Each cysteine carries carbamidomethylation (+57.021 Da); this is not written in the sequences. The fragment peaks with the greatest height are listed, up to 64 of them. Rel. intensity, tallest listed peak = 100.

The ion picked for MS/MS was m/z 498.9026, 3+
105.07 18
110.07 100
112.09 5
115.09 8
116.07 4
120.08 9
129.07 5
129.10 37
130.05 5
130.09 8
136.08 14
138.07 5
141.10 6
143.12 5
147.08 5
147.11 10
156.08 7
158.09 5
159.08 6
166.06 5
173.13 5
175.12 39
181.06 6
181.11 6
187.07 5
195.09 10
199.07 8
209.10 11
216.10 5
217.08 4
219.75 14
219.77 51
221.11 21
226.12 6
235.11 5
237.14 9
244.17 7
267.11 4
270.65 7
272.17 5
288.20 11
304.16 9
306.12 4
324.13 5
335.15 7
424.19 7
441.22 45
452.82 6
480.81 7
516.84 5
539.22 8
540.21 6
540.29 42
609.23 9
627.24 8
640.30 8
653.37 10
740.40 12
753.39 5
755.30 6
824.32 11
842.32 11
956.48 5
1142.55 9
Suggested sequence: SQHGESESIVHER 0.99
Calculated monoisotopic mass: 1493.6859 Da | Error: +0.1 ppm | Explained intensity: 57% | Bond coverage: 9 of 12 | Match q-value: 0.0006 | Neutral mass: 1493.686 Da
Peak identities:
105.07 18 ?
110.07 100 immonium H
112.09 5 immonium R-NH3
115.09 8 ?
116.07 4 ?
120.08 9 ?
129.07 5 ?
129.10 37 ?
130.05 5 ?
130.09 8 ?
136.08 14 ?
138.07 5 ?
141.10 6 ?
143.12 5 ?
147.08 5 ?
147.11 10 ?
156.08 7 ?
158.09 5 y1-NH3
159.08 6 internal-GE-CO
166.06 5 ?
173.13 5 ?
175.12 39 y1
181.06 6 ?
181.11 6 ?
187.07 5 internal-GE
195.09 10 internal-HG
199.07 8 b2-NH3
209.10 11 ?
216.10 5 b2
217.08 4 internal-ES
219.75 14 ?
219.77 51 ?
221.11 21 y3++
226.12 6 ?
235.11 5 ?
237.14 9 internal-VH
244.17 7 ?
267.11 4 internal-HE
270.65 7 y4++
272.17 5 ?
288.20 11 ?
304.16 9 y2
306.12 4 ?
324.13 5 ?
335.15 7 b3-H2O
424.19 7 y3-NH3
441.22 45 y3
452.82 6 ?
480.81 7 ?
516.84 5 ?
539.22 8 b5
540.21 6 ?
540.29 42 y4
609.23 9 b6-NH3
627.24 8 ?
640.30 8 y11++
653.37 10 y5
740.40 12 y6
753.39 5 ?
755.30 6 b7
824.32 11 b8-H2O
842.32 11 b8
956.48 5 y8
1142.55 9 y10

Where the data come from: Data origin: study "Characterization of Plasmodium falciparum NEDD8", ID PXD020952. This one is from Plasmodium falciparum D10. Conditions of this sample: strain: D10; material: asexual erythrocytic stage parasites (saponin-isolated); genotype: expressing HA-tagged PfNEDD8; treatment: anti-HA immunoprecipitation; medium: RPMI1640-albumax in human erythrocytes; time: asynchronous culture; extract: anti-HA immunoprecipitate, in-gel trypsin digest. For digestion, trypsin was used. The measurements used Q Exactive HF as the mass spectrometer and HCD for fragmentation.